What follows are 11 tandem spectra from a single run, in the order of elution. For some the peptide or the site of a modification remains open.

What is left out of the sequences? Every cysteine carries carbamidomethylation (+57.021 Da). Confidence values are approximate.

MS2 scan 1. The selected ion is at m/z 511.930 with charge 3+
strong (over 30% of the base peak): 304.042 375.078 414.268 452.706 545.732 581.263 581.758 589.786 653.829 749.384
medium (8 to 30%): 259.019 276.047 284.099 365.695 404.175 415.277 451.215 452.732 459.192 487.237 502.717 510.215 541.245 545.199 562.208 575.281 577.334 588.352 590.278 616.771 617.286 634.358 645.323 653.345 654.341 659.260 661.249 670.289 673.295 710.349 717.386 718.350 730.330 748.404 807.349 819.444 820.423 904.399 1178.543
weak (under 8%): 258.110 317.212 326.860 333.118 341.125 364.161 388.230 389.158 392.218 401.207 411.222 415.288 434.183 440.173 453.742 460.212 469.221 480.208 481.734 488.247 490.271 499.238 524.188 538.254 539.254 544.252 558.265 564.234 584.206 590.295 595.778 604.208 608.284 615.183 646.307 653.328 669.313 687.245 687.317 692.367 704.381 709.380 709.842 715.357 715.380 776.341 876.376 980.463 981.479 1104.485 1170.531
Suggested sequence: VEKPTCANGYPAVK
Posterior probability: 90%
Not ruled out: none found
Mods: only the fixed ones
Source protein: Mucin-5AC (MUC5AC, P98088)
Taxon: Homo sapiens
Explained peaks:
- y3, 317.21
- y4, 414.27
- y5, 577.33
- y6, 634.36
- y12++, 653.33
- b6, 715.36
- y7, 748.40
- y8, 819.44

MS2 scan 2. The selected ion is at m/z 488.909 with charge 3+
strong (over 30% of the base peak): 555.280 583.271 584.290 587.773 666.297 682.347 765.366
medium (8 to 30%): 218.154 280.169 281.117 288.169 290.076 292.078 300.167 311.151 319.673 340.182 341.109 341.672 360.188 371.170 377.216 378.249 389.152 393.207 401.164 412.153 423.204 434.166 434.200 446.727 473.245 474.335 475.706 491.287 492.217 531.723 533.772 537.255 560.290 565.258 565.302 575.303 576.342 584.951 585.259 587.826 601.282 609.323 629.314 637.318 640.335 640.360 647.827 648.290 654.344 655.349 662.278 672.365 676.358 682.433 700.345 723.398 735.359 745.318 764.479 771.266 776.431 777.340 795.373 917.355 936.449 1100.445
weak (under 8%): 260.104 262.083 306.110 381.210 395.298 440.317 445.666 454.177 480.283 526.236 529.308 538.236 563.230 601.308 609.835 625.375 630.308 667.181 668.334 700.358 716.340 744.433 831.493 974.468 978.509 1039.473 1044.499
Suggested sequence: EDDKLVVECVMK
Posterior probability: 99%
Not ruled out: none found
Mods: only the fixed ones
Source protein: Fatty acid-binding protein, adipocyte (FABP4, P15090)
Taxon: Homo sapiens
Explained peaks:
- b6-H2O++, 341.67
- y3, 377.22
- y4, 537.26
- b5-H2O, 583.27
- b5, 601.28
- y5-H2O, 648.29
- y5, 666.30
- y11++, 668.33
- b6-H2O, 682.35
- b6, 700.35
- y6, 765.37

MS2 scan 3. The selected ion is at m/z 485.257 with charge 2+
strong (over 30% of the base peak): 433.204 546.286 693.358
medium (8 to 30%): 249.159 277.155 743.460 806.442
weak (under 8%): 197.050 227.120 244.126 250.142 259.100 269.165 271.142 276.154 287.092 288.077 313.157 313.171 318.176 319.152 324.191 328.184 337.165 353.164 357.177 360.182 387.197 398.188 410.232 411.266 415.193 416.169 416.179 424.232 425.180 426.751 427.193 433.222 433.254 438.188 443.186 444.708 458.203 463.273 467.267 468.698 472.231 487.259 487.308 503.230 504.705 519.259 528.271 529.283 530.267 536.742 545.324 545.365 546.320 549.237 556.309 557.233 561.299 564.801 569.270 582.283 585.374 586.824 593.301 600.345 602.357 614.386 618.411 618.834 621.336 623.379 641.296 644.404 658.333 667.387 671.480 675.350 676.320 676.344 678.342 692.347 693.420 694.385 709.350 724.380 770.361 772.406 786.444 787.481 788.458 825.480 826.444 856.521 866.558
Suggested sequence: IYFLEER
Posterior probability: 60%
Not ruled out: none found
Explained peaks:
- a2, 249.16
- b2, 277.16
- y3-H2O, 415.19
- y3-NH3, 416.18
- y3, 433.20
- y4-H2O, 528.27
- y4, 546.29
- y5-H2O, 675.35
- y5-NH3, 676.32
- y5, 693.36

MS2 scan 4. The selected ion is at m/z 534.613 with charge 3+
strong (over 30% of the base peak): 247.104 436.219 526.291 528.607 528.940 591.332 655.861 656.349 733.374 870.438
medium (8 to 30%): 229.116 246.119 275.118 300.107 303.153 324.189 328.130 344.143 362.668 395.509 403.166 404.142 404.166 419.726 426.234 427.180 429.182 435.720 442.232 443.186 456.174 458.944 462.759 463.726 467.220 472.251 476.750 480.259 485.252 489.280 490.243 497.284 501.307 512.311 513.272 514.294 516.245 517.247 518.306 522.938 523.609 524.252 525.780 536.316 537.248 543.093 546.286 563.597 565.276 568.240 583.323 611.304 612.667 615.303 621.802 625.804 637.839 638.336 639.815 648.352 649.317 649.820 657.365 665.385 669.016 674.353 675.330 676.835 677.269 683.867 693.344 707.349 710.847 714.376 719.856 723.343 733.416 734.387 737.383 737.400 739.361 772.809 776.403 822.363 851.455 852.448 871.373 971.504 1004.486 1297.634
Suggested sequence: QYELVVHTDIDAAK
Posterior probability: 90%
Not ruled out: none found
Mods: none
Source protein: NADPH--cytochrome P450 reductase (POR, P16435)
Taxon: Homo sapiens
Explained peaks:
- DID internal, 344.14
- b3-H2O, 403.17
- b3-NH3, 404.14
- y8++, 435.72
- b8-H2O++, 476.75
- y9++, 485.25
- b4-H2O, 516.25
- y10-H2O++, 525.78
- prec-H2O+++, 528.61
- prec-NH3+++, 528.94
- y11++, 591.33
- b6-H2O, 714.38
- y7, 733.37
- y13++, 737.38
- y8, 870.44

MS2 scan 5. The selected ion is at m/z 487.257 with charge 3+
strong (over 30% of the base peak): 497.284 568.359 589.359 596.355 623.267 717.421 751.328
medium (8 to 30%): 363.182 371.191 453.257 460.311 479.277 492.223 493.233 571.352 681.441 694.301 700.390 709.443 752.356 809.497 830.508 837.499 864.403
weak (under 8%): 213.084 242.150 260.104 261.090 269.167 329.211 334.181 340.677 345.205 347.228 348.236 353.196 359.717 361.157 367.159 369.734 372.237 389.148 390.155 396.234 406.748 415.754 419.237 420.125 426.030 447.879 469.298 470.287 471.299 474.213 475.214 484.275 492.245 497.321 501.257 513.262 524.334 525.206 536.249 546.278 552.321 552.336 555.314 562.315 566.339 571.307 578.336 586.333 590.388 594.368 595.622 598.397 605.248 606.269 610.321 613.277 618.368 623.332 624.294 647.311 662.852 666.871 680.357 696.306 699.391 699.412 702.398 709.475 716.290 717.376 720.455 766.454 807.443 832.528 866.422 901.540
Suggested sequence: ARPATVLGAMEMGR
Posterior probability: 99%
Not ruled out: none found
Mods: none
Explained peaks:
- LGA internal, 242.15
- ME internal, 261.09
- y3, 363.18
- y7-H2O++, 367.16
- GAME internal, 389.15
- b4, 396.23
- y4-H2O, 474.21
- b5-H2O, 479.28
- y4, 492.22
- b5, 497.28
- a6, 568.36
- b6-H2O, 578.34
- b6, 596.36
- y5-H2O, 605.25
- y5, 623.27
- a7, 681.44
- y6, 694.30
- b7, 709.44
- y7, 751.33
- b8, 766.45
- a9, 809.50
- b9, 837.50
- y8, 864.40
Likely co-fragmented peptide: AALQELLSK [z=2] - y3 347.23, y4 460.31, y5 589.36, y8 901.54

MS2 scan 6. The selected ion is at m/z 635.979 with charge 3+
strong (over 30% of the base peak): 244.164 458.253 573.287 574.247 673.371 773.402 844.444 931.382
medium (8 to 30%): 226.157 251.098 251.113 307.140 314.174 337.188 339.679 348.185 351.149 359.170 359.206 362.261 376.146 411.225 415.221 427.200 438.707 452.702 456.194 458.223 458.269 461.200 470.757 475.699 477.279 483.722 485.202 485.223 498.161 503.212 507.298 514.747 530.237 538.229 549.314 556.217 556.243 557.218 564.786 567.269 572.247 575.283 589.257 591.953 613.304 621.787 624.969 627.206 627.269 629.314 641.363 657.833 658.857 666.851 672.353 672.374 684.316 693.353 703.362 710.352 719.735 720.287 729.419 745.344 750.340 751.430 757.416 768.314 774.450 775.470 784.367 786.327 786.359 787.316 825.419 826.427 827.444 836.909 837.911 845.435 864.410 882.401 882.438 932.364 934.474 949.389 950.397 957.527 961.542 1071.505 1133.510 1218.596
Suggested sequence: NTGTEAPDYLATVDVDPK
Posterior probability: 99%
Not ruled out: none found
Mods: none
Source protein: Methanethiol oxidase (SELENBP1, Q13228)
Taxon: Homo sapiens
Explained peaks:
- y2, 244.16
- TVDV internal, 415.22
- y4, 458.25
- y9-NH3++, 470.76
- b5-H2O, 485.20
- b5, 503.21
- b6-H2O, 556.24
- b6-NH3, 557.22
- y5, 573.29
- b6, 574.25
- y12-H2O++, 657.83
- y12++, 666.85
- y6, 672.35
- y13-H2O++, 693.35
- b8-H2O, 768.31
- y7, 773.40
- b8, 786.33
- y8-H2O, 826.43
- y16-H2O++, 836.91
- y8, 844.44
- b9-H2O, 931.38
- b9-NH3, 932.36
- b9, 949.39
- y9, 957.53
- b11, 1133.51
- y11-NH3, 1218.60

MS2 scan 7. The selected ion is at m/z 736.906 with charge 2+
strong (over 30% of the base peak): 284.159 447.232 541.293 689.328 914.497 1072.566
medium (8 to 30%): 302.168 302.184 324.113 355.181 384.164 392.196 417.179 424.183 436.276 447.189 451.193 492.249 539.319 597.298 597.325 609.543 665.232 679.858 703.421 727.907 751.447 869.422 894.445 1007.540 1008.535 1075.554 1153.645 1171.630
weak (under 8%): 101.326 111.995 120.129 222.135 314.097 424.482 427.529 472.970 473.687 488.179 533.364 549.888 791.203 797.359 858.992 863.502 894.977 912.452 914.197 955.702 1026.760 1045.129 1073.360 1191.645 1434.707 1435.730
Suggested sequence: STLVGTYTINYLK
Posterior probability: 90%
Not ruled out: none found
Mods: none
Source protein: Fer-1-like protein 6 (FER1L6, Q2WGJ9)
Taxon: Homo sapiens
Explained peaks:
- b3-H2O, 284.16
- b3, 302.17
- b6-H2O, 541.29
- prec-H2O++, 727.91
- y6, 751.45
- y7, 914.50
- y9, 1072.57
- y10, 1171.63

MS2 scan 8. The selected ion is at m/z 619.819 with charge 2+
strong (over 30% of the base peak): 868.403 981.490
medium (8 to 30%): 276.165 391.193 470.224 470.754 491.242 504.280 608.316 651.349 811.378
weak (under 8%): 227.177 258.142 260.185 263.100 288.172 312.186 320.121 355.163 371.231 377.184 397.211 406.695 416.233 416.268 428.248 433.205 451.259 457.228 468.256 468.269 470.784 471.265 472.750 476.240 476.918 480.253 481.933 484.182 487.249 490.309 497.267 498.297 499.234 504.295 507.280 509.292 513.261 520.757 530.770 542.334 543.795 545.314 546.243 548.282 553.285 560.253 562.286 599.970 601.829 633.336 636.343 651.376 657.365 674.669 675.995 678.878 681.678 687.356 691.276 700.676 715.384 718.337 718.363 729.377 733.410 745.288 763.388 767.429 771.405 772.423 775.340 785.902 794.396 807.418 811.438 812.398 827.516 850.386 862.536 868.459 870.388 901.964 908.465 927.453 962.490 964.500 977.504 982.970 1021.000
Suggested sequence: GSLLGCFIDTR
Posterior probability: 99%
Not ruled out: none found
Mods: only the fixed ones
Source protein: Calpain-9 (CAPN9, O14815)
Taxon: Homo sapiens
Explained peaks:
- LL internal, 227.18
- b3, 258.14
- y2, 276.17
- b4, 371.23
- y3, 391.19
- b5, 428.25
- y4-NH3, 487.25
- y8++, 491.24
- y4, 504.28
- y5-H2O, 633.34
- y5, 651.35
- y6, 811.38
- y7-H2O, 850.39
- y7, 868.40
- y8, 981.49

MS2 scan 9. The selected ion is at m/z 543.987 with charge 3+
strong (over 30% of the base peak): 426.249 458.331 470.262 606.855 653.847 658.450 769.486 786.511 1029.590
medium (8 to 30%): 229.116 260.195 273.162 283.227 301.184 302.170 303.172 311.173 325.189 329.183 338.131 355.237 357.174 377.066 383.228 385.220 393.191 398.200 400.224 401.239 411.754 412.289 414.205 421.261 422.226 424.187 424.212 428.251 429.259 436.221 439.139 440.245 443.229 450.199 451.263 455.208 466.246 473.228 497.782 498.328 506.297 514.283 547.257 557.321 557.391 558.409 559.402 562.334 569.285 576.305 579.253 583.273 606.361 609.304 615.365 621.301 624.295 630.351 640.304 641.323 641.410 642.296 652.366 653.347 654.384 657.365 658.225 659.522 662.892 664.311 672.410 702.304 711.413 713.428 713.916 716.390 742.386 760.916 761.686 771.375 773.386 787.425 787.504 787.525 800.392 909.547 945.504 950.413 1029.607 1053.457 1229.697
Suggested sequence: SVTLSLDGAQTVVVIK
Posterior probability: 99%
Not ruled out: none found
Mods: none
Source protein: Mucin-5AC (MUC5AC, P98088)
Taxon: Homo sapiens
Explained peaks:
- y2, 260.20
- TLS internal, 302.17
- QTV-H2O internal, 311.17
- QTV internal, 329.18
- LDGA internal, 357.17
- b4-H2O, 383.23
- b4, 401.24
- QTVV internal, 428.25
- y4, 458.33
- b5-H2O, 470.26
- y10-H2O++, 506.30
- y5, 557.39
- y12-H2O++, 606.36
- y12-NH3++, 606.86
- y12++, 615.37
- y6, 658.45
- y13-H2O++, 662.89
- y14-H2O++, 713.43
- y14-NH3++, 713.92
- b7, 716.39
- y7-NH3, 769.49
- y7, 786.51
- y10, 1029.59
- y12, 1229.70

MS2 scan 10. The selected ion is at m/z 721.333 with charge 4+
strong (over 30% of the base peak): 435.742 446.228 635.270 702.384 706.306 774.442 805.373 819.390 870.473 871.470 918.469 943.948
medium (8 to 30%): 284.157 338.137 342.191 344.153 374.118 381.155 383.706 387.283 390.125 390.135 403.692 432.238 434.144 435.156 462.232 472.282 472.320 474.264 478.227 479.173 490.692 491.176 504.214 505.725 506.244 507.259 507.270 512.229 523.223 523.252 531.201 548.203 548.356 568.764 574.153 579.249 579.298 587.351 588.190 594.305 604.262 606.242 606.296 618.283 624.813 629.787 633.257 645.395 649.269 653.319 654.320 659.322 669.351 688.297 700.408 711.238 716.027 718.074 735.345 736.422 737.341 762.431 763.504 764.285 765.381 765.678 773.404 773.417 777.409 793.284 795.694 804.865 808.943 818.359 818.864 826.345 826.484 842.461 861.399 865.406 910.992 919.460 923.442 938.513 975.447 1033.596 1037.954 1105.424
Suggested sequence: VPSSYAEALCGLCGNFNGDPADDLALR
Posterior probability: 90%
Not ruled out: none found
Mods: only the fixed ones
Source protein: IgGFc-binding protein (FCGBP, Q9Y6R7)
Taxon: Homo sapiens
Explained peaks:
- b3, 284.16
- SSY internal, 338.14
- y8++, 435.74
- y4, 472.32
- CGNF internal, 479.17
- CGLC internal, 491.18
- y5, 587.35
- PSSYAE internal, 635.27
- y6, 702.38
- y7, 773.42
- b8, 805.37
- y16-H2O++, 865.41
- y8, 870.47
- b9, 918.47

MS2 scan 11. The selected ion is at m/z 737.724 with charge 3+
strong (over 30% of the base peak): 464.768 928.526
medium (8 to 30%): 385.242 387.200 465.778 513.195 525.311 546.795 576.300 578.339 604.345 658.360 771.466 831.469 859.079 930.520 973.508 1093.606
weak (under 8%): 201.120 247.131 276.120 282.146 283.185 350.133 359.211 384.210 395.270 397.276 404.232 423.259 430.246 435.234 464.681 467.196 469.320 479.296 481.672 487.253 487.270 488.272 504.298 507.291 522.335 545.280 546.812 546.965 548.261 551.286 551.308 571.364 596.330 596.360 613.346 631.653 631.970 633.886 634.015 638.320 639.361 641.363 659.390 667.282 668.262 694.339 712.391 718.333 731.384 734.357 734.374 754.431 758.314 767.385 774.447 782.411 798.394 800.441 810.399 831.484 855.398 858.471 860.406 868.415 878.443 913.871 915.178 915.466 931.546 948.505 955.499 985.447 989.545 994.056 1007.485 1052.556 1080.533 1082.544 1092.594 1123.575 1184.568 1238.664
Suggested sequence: ATLVCLISDFYPGAVTVAWK
Posterior probability: 99%
Not ruled out: none found
Mods: only the fixed ones
Explained peaks:
- SDF internal, 350.13
- b4, 385.24
- y3-NH3, 387.20
- y3, 404.23
- y9++, 464.77
- SDFY internal, 513.20
- b5, 545.28
- y5, 604.35
- b6, 658.36
- y7, 774.45
- y8, 831.47
- b8, 858.47
- y9, 928.53
- b9-H2O, 955.50
- b9, 973.51
- y11, 1238.66

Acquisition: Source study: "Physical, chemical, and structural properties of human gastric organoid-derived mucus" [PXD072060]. The study's record names Homo sapiens and Sus scrofa domesticus. The digest was prepared with trypsin. The instrument in this experiment was Bruker Daltonics timsTOF series.